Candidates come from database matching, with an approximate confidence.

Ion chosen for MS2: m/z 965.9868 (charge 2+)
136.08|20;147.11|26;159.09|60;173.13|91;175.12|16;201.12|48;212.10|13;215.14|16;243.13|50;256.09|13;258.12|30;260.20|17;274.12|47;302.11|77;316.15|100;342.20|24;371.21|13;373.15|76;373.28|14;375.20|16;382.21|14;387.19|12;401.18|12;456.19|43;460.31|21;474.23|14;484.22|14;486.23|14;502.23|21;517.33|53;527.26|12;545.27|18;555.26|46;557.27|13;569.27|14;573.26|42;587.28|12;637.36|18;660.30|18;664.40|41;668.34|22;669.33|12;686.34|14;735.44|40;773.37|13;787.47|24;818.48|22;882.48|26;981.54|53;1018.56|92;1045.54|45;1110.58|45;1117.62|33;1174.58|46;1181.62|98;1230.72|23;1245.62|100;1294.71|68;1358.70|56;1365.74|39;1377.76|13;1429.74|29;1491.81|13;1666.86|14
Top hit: TVDWALAEYM[Oxidation]AFGSLLK [99%]
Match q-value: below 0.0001
Stretches of unproven order: T1-V2
Interpreted peaks:
- b(3), 316.15
- y(11), 1245.62
- y(11)-CH4SO, 1181.62
- a(2), 173.13
- DW internal, 302.11
- DWA internal, 373.15
- y(12)-CH4SO, 1294.71
- Imm-W, 159.09
- y(12), 1358.70
- y(5), 517.33
- y(9)-CH4SO, 981.54
- b(2), 201.12
- DW-CO internal, 274.12
- b(5)-H2O, 555.26
- y(10), 1174.58
- y(9), 1045.54
- y(10)-CH4SO, 1110.58
- b(5), 573.26
- y(6), 664.40
- y(7), 735.44
- y(13)-CH4SO, 1365.74
- WA internal, 258.12
- y(13), 1429.74
- y(8), 882.48
- y(1), 147.11
- b(6)-H2O, 668.34
- y(8)-CH4SO, 818.48
- b(4), 502.23
- y(4), 460.31
- Imm-Y, 136.08
- a(5), 545.27
- y(2), 260.20
- y(3), 373.28
- a(4), 474.23
- b(4)-H2O, 484.22
- DWAL internal, 486.23
- WAL internal, 371.21
- VDW internal, 401.18
Looks chimeric with: IEVVNFLVPNAVYDIVK/2 at m/z 966.55, with b(2) 243.13, b(3) 342.20, y(5) 637.36, y(9) 1018.56, y(10) 1117.62

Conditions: Sample source (organism): Mus musculus. Conditions of this sample: material: whole brain; genotype: wild type (Grb2 fl/fl control). Protease for the digest: trypsin. Measured on Q Exactive Plus (HCD).